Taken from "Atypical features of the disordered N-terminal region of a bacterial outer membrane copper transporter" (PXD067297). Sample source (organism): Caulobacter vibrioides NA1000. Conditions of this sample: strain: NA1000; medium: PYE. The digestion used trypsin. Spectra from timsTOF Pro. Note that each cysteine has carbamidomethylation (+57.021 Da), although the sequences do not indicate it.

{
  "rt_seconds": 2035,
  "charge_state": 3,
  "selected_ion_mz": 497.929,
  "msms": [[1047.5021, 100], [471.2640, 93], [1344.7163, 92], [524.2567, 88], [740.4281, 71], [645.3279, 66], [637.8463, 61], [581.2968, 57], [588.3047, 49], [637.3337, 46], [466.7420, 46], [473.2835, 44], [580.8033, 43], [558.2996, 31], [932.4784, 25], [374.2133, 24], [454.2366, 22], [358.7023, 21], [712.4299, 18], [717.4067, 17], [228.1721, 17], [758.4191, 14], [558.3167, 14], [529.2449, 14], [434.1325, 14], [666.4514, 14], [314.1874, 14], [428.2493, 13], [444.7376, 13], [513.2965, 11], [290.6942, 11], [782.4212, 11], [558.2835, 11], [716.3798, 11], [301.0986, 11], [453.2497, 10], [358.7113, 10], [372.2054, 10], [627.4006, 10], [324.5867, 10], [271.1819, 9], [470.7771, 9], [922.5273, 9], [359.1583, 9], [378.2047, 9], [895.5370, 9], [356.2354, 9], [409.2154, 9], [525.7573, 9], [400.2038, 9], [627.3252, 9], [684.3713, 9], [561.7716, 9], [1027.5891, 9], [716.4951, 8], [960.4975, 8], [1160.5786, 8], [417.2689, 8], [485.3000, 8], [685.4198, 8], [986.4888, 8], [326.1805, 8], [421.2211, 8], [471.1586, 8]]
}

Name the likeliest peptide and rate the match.
#1 FALLDTDKDGQLR: 99%

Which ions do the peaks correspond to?
ion	m/z
b3-H2O	314.1874
y6++	358.7023
y8++	466.7420
y4	473.2835
y9++	524.2567
y10++	580.8033
y5	588.3047
y11++	637.3337
y8	932.4784
y9	1047.5021
y10	1160.5786
y12	1344.7163

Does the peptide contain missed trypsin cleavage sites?
Cleavage did not occur after K8; the total is 1.